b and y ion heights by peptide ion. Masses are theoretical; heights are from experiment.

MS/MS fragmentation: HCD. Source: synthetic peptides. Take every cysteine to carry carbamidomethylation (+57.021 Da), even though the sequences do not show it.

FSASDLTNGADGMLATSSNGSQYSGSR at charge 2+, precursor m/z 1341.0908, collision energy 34
1959.846 | 154 y20
1717.745 | 304 y17
1602.718 | 641 y16
1414.656 | 572 y14
1301.572 | 1000 y13
1230.535 | 715 y12
1129.487 | 726 y11
1042.455 | 382 y10
955.423 | 126 y9
841.380 | 358 y8
784.358 | 101 y7
697.326 | 132 y6
569.268 | 317 y5
508.204 | 124 b5
406.204 | 435 y4
319.172 | 200 y3
262.151 | 109 y2
175.119 | 245 y1

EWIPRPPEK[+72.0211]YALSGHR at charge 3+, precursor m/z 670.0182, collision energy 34
1326.680 | 106 y11
1229.627 | 13 y10
1132.575 | 8 y9
1005.515 | 35 b8
1003.532 | 30 y8
940.002 | 12 y15++
846.963 | 281 y14++
803.416 | 78 y7
790.421 | 1000 y13++
741.894 | 41 y12++
663.844 | 81 y11++
640.353 | 103 y6
615.317 | 12 y10++
569.315 | 101 y5
456.231 | 82 y4
429.213 | 10 b3
369.199 | 25 y3
316.129 | 155 b2
312.178 | 10 y2
285.161 | 11 y5++
185.103 | 17 y3++
175.119 | 167 y1

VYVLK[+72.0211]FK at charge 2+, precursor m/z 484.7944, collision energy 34
869.513 | 386 y6
706.450 | 1000 y5
607.381 | 643 y4
494.297 | 603 y3
362.207 | 50 b3
294.181 | 427 y2
263.139 | 600 b2
147.113 | 94 y1

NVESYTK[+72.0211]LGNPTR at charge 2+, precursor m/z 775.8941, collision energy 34
1337.670 | 1000 y11
1208.627 | 964 y10
1121.595 | 460 y9
958.532 | 870 y8
857.484 | 459 y7
657.368 | 699 y6
544.284 | 853 y5
487.262 | 216 y4
479.769 | 21 y8++
430.193 | 70 b4
429.246 | 22 y7++
373.219 | 525 y3
343.161 | 312 b3
329.188 | 14 y6++
276.167 | 32 y2
214.119 | 809 b2
175.119 | 230 y1

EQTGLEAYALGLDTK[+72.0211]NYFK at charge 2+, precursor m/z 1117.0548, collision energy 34
1704.848 | 107 y14
1575.805 | 212 y13
1504.768 | 385 y12
1341.705 | 490 y11
1270.668 | 393 y10
1157.584 | 1000 y9
1100.562 | 176 y8
987.478 | 344 y7
872.451 | 380 y6
771.404 | 250 y5
729.341 | 122 b7
571.287 | 450 y4
457.245 | 182 y3
359.156 | 75 b3
294.181 | 298 y2
258.108 | 244 b2
147.113 | 207 y1

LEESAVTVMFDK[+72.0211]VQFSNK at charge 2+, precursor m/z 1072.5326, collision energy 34
1515.751 | 602 y12
1414.703 | 299 y11
1315.635 | 813 y10
1184.595 | 395 y9
1107.539 | 184 b10
1037.526 | 313 y8
922.499 | 262 y7
722.383 | 480 y6
623.315 | 709 y5
495.256 | 776 y4
372.177 | 257 b3
348.188 | 557 y3
261.156 | 262 y2
243.134 | 1000 b2
147.113 | 482 y1

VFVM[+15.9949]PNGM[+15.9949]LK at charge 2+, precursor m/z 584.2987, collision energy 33
921.453 | 162 y8
822.385 | 259 y7
675.349 | 1000 y6
578.297 | 36 y5
493.248 | 35 b4
464.254 | 74 y4
411.696 | 95 y7++
407.232 | 35 y3
346.213 | 189 b3
338.178 | 58 y6++
260.197 | 48 y2
247.144 | 678 b2
147.113 | 218 y1

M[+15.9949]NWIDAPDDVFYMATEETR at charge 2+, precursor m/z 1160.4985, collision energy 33
1872.832 | 136 y16
1759.748 | 353 y15
1644.721 | 368 y14
1573.684 | 1000 y13
1476.631 | 80 y12
1361.604 | 229 y11
1246.577 | 328 y10
1147.509 | 222 y9
1000.440 | 76 y8
837.377 | 117 y7
706.337 | 149 y6
676.276 | 53 b5
635.299 | 89 y5
574.258 | 48 y9++
448.165 | 768 b3
405.209 | 88 y3
276.167 | 191 y2
262.086 | 594 b2
175.119 | 169 y1